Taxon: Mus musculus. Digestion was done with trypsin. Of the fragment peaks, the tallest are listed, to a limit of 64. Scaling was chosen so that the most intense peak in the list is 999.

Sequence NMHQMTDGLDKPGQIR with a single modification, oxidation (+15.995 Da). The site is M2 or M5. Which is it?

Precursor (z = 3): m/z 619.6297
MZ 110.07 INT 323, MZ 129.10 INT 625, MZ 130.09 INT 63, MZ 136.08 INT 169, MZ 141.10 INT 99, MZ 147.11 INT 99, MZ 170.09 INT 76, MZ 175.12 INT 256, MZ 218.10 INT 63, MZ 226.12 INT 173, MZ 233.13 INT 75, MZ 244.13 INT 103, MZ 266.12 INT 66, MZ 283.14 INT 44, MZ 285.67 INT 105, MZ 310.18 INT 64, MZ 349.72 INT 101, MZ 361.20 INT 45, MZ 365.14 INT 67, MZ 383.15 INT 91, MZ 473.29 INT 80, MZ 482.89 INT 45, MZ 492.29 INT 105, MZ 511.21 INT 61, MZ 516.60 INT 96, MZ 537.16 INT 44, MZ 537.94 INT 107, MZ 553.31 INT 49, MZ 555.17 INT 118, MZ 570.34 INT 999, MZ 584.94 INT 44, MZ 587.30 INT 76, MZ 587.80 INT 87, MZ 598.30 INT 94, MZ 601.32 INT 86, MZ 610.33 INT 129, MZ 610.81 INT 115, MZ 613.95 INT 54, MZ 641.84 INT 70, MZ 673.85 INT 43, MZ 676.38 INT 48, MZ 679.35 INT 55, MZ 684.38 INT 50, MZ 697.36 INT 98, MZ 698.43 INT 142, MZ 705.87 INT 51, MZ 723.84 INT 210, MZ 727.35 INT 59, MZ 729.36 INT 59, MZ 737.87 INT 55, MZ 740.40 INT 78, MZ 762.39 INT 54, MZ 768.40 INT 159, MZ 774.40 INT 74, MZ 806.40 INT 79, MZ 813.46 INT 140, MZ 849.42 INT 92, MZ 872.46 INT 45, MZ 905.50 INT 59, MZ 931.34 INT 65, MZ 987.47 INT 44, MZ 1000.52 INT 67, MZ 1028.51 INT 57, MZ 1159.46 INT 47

The modification must be on M5, not on M2, to fit b3+ at 383.15, b4+ at 511.21 and y14++ at 806.40. Site = M5; peptide = NMHQM(+15.99)TDGLDKPGQIR.

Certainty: 0.99
Interpreted peaks: 110.07 imm(H) | 175.12 y1+ | 218.10 a2+ | 244.13 int. DK | 266.12 int. HQ | 283.14 int. PGQ | 285.67 y5++ | 349.72 y6++ | 365.14 b3-H2O+ | 383.15 b3+ | 473.29 y4+ | 492.29 y9++ | 511.21 b4+ | 537.94 y14+++ | 553.31 y5-NH3+ | 570.34 y5+ | 598.30 parent-CH4SO+++ | 613.95 parent-NH3+++ | 641.84 y12-CH4SO++ | 673.85 y12++ | 698.43 y6+ | 705.87 y13-CH4SO++ | 729.36 y13-NH3++ | 737.87 y13++ | 774.40 y14-CH4SO++ | 806.40 y14++ | 813.46 y7+ | 931.34 b8+ | 1159.46 b10+